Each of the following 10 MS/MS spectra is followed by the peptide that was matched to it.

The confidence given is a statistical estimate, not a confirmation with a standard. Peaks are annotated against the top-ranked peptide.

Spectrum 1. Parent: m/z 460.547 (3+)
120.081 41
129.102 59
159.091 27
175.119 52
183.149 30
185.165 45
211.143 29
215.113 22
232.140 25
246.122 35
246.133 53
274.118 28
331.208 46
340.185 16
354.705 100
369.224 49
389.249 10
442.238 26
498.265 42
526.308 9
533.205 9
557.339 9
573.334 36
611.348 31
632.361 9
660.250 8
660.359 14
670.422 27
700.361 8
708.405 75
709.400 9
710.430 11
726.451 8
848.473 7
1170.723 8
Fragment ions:
* 175.119 = y1
* 232.140 = y2
* 331.208 = y3
* 573.334 = y5
* 274.118 = b2
* 215.113 = y2-NH3
* 442.238 = y4-H2O
* 246.122 = a2
* 159.091 = W immonium
Sequence: SWEEQM(ox)IEVGR (confidence 0.99)
PTMs: oxidation on M6
Protein's organism: Homo sapiens
Observed mass: 1378.619 Da

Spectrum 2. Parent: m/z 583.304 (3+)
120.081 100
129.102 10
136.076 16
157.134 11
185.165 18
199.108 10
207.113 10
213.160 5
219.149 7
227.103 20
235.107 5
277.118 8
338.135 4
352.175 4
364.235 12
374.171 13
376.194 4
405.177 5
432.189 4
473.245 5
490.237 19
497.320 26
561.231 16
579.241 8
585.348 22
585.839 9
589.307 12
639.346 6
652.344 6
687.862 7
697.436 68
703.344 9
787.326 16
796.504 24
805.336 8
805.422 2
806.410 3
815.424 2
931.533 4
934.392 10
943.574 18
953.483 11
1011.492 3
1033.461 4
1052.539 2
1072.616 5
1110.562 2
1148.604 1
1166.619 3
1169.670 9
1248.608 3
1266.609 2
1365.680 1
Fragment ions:
* 497.320 = y4
* 697.436 = y6
* 796.504 = y7
* 943.574 = y8
* 1072.616 = y9
* 1169.670 = y10
* 579.241 = b5
* 805.336 = b7
* 129.102 = y1-H2O
* 432.189 = b4-H2O
* 561.231 = b5-H2O
* 787.326 = b7-H2O
* 934.392 = b8-H2O
* 1033.461 = b9-H2O
* 185.165 = internal VI-CO
* 199.108 = internal EP-CO
* 207.113 = internal SF-CO
* 213.160 = internal VI
* 227.103 = internal EP
* 235.107 = internal SF
* 277.118 = internal FE
* 374.171 = internal FEP
* 120.081 = F immonium
Sequence: QSSFEPEFVISPRPK (confidence 0.90)
PTMs: none
Protein's organism: Homo sapiens
Observed mass: 1746.890 Da

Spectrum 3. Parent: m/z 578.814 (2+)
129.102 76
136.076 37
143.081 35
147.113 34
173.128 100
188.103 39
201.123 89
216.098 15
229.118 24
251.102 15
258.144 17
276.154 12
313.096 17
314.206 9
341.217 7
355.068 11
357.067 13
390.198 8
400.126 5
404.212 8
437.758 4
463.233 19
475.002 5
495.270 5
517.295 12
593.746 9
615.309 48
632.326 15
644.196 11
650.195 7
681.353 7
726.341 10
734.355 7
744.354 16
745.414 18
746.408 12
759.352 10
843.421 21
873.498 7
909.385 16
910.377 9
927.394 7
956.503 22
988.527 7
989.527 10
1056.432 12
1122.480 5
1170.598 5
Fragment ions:
* 147.113 = y1
* 276.154 = y2
* 390.198 = y4
* 615.309 = y6
* 744.354 = y7
* 843.421 = y8
* 956.503 = y9
* 201.123 = b2
* 314.206 = b3
* 129.102 = y1-H2O
* 258.144 = y2-H2O
* 726.341 = y7-H2O
* 173.128 = a2
* 229.118 = internal VE
Sequence: TVIVEPQGGEK (confidence 0.99)
PTMs: none
Protein's organism: Homo sapiens
Observed mass: 1155.613 Da

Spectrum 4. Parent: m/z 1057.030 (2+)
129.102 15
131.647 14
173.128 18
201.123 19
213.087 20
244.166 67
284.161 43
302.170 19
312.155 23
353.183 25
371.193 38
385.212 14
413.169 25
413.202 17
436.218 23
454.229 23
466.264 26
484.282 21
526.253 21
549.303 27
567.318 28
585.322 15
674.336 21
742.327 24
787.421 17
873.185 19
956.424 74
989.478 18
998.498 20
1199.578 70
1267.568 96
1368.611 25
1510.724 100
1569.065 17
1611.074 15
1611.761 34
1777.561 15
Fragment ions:
* 244.166 = y2
* 674.336 = y6
* 787.421 = y7
* 1199.578 = y11
* 1510.724 = y14
* 1611.761 = y15
* 302.170 = b3
* 129.102 = y1-H2O
* 284.161 = b3-H2O
* 371.193 = b4-H2O
* 484.282 = b5-H2O
* 585.322 = b6-H2O
* 173.128 = internal SL-CO
* 201.123 = internal SL
* 213.087 = internal PD
* 312.155 = internal PDV
* 413.169 = internal PEAD
* 413.202 = internal TPDV
* 526.253 = internal PEADL
Sequence: TSLSLTPDVPEADLSEVDPK (confidence 0.90)
PTMs: none
Protein's organism: Homo sapiens
Observed mass: 2112.045 Da

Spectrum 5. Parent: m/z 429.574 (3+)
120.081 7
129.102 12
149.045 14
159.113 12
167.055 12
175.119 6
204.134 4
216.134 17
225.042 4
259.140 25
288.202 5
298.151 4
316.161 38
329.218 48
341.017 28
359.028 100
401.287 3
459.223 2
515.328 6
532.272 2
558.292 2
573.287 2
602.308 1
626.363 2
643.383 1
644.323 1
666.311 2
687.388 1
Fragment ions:
* 175.119 = y1
* 288.202 = y2
* 401.287 = y3
* 515.328 = y4
* 643.383 = y5
* 573.287 = b5
* 644.323 = b6
* 626.363 = y5-NH3
* 159.113 = a2
Sequence: SVKEEAQNLIR (confidence 0.90)
PTMs: none
Protein's organism: Homo sapiens
Observed mass: 1285.700 Da

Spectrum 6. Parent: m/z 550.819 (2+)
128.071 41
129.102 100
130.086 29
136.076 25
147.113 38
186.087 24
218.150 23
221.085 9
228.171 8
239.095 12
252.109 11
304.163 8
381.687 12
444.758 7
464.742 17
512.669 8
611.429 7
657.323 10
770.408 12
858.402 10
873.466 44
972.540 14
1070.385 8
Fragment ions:
* 147.113 = y1
* 218.150 = y2
* 873.466 = y8
* 972.540 = y9
* 228.171 = b2
* 657.323 = b6
* 770.408 = b7
* 129.102 = y1-H2O
* 130.086 = y1-NH3
Sequence: KVGENEIIAK (confidence 0.99)
PTMs: none
Protein's organism: Homo sapiens
Observed mass: 1099.623 Da

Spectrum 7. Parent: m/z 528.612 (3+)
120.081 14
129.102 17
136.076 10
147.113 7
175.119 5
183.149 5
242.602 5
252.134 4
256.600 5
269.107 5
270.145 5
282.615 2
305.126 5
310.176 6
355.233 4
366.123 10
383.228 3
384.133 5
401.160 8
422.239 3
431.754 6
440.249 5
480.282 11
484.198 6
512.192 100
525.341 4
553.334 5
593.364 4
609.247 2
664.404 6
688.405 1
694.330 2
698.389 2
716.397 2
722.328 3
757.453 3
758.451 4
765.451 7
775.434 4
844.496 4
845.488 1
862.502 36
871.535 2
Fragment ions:
* 147.113 = y1
* 310.176 = y2
* 480.282 = y4
* 593.364 = y5
* 664.404 = y6
* 765.451 = y7
* 383.228 = y7²⁺
* 862.502 = y8
* 431.754 = y8²⁺
* 269.107 = b2
* 384.133 = b3
* 512.192 = b4
* 256.600 = b4²⁺
* 609.247 = b5
* 305.126 = b5²⁺
* 722.328 = b6
* 129.102 = y1-H2O
* 844.496 = y8-H2O
* 366.123 = b3-H2O
* 484.198 = a4
* 694.330 = a6
* 252.134 = internal PTA-H2O
* 270.145 = internal PTA
* 355.233 = internal AIGL
* 440.249 = internal PTAIG
* 553.334 = internal PTAIGL
* 136.076 = Y immonium
Sequence: HMDQPLPTAIGLYK (confidence 0.99)
PTMs: none
Protein's organism: Homo sapiens
Observed mass: 1582.814 Da

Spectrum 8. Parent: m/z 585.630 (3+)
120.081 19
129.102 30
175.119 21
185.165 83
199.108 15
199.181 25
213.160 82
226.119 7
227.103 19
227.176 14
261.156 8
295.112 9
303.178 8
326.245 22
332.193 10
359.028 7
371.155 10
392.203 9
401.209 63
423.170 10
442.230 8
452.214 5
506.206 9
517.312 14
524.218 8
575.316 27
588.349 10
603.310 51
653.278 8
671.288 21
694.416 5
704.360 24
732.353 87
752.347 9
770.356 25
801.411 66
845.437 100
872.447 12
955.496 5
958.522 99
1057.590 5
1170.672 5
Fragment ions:
* 261.156 = y2
* 332.193 = y3
* 575.316 = y6
* 704.360 = y7
* 801.411 = y8
* 401.209 = y8²⁺
* 872.447 = y9
* 295.112 = b2
* 423.170 = b3
* 524.218 = b4
* 671.288 = b5
* 770.356 = b6
* 129.102 = y1-H2O
* 392.203 = y8-H2O²⁺
* 506.206 = b4-H2O
* 653.278 = b5-H2O
* 752.347 = b6-H2O
* 371.155 = internal PEGS
* 120.081 = F immonium
Sequence: FM(ox)QTFVLAPEGSVANK (confidence 0.99)
PTMs: oxidation on M2
Protein's organism: Homo sapiens
Observed mass: 1753.868 Da

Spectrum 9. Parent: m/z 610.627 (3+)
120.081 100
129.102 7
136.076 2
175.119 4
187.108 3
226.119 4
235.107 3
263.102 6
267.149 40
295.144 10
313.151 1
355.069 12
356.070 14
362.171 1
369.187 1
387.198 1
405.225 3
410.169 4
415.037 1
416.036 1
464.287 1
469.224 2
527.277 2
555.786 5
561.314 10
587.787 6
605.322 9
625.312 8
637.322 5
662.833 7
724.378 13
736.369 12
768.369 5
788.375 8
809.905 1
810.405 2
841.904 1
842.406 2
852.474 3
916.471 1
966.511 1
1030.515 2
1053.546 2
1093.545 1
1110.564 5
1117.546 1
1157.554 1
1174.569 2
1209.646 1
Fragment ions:
* 175.119 = y1
* 469.224 = y3
* 625.312 = y5
* 788.375 = y6
* 916.471 = y7
* 1030.515 = y8
* 1117.546 = y9
* 1174.569 = y10
* 587.787 = y10²⁺
* 637.322 = y11²⁺
* 768.369 = y13²⁺
* 841.904 = y14²⁺
* 295.144 = b2
* 405.225 = y3-CH4SO
* 561.314 = y5-CH4SO
* 724.378 = y6-CH4SO
* 852.474 = y7-CH4SO
* 966.511 = y8-CH4SO
* 1053.546 = y9-CH4SO
* 1110.564 = y10-CH4SO
* 555.786 = y10-CH4SO²⁺
* 1209.646 = y11-CH4SO
* 605.322 = y11-CH4SO²⁺
* 736.369 = y13-CH4SO²⁺
* 809.905 = y14-CH4SO²⁺
* 267.149 = a2
* 235.107 = internal FD-CO
* 263.102 = internal FD
* 362.171 = internal FDV
* 387.198 = internal GSNK
* 410.169 = internal FFD
* 120.081 = F immonium
* 136.076 = Y immonium
* 810.405 = y14-CH4SO²⁺ 13C
* 842.406 = y14²⁺ 13C
Sequence: FFFDVGSNKYGVFM(ox)R (confidence 0.99)
PTMs: oxidation on M14
Protein's organism: Homo sapiens
Observed mass: 1828.859 Da

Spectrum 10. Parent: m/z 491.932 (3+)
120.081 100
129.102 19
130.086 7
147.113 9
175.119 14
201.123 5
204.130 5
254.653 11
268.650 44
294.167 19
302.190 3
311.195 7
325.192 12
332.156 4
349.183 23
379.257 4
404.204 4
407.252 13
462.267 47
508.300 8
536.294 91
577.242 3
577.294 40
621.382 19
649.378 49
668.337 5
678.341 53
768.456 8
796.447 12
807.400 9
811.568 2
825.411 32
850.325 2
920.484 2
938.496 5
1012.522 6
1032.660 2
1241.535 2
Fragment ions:
* 175.119 = y1
* 349.183 = y3
* 462.267 = y4
* 577.294 = y5
* 678.341 = y6
* 825.411 = y7
* 938.496 = y8
* 294.167 = b2
* 407.252 = b3
* 204.130 = b3²⁺
* 536.294 = b4
* 268.650 = b4²⁺
* 649.378 = b5
* 325.192 = b5²⁺
* 796.447 = b6
* 1012.522 = b8
* 332.156 = y3-NH3
* 807.400 = y7-H2O
* 404.204 = y7-H2O²⁺
* 920.484 = y8-H2O
* 379.257 = a3
* 508.300 = a4
* 621.382 = a5
* 768.456 = a6
* 201.123 = internal LS
* 120.081 = F immonium
Sequence: RHIEIFTDLSSR (confidence 0.99)
PTMs: none
Protein's organism: Homo sapiens
Observed mass: 1472.774 Da

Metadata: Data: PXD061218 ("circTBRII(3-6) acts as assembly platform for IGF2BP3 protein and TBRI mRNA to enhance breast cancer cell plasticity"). Taxon: Homo sapiens. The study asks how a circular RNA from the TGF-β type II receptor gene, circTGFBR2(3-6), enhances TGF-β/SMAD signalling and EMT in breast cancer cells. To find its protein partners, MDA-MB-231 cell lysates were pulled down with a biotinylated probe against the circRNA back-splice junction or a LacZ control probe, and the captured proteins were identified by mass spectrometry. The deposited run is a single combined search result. Sample details: strain: MDA-MB-231; material: cell lysate; extract: RNA pull-down with biotinylated antisense probe, on-bead tryptic digest. Protein digestion was performed with trypsin. The mass spectrometer used was Orbitrap Exploris 480, with HCD as the fragmentation method.